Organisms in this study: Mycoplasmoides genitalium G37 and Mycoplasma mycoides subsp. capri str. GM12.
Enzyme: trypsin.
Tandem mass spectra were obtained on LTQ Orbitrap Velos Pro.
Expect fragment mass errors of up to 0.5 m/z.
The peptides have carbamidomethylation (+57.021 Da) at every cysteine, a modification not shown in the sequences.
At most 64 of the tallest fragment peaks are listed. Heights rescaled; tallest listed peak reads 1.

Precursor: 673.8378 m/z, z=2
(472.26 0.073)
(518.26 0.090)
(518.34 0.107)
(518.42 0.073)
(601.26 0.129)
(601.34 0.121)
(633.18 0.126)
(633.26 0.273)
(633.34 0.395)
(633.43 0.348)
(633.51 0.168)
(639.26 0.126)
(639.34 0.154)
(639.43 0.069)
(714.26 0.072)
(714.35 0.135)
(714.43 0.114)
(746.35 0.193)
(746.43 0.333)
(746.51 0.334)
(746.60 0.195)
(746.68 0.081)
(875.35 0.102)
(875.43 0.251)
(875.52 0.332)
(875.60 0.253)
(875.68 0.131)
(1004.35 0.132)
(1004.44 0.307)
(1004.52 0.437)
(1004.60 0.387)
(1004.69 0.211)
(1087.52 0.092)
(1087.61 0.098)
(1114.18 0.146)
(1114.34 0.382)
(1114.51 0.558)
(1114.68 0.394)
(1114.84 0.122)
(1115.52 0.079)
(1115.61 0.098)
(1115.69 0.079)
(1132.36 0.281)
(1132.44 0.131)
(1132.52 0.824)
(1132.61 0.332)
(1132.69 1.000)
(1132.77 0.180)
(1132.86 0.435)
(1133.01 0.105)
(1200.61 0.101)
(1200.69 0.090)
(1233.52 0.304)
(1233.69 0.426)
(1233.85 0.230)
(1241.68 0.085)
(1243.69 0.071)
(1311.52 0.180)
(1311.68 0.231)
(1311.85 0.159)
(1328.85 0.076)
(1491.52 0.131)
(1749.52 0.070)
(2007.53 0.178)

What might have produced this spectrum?
ITQEEIDEELK, 99%

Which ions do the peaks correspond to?
y4 = 518.34 | y5 = 633.34 | y6 = 746.51 | y7 = 875.52 | y8 = 1004.52 | y9 = 1132.69 | y10 = 1233.69 | b4 = 472.26 | b5 = 601.26 | b6 = 714.35 | b9 = 1087.61 | b10 = 1200.61

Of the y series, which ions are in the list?
y4, y5, y6, y7, y8, y9 and y10.

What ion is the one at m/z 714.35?
m/z 714.35 is assigned as b6, that is, the first 6 residues (ITQEEI), charge 1+.

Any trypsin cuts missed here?
No.

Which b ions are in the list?
b4, b5, b6, b9 and b10.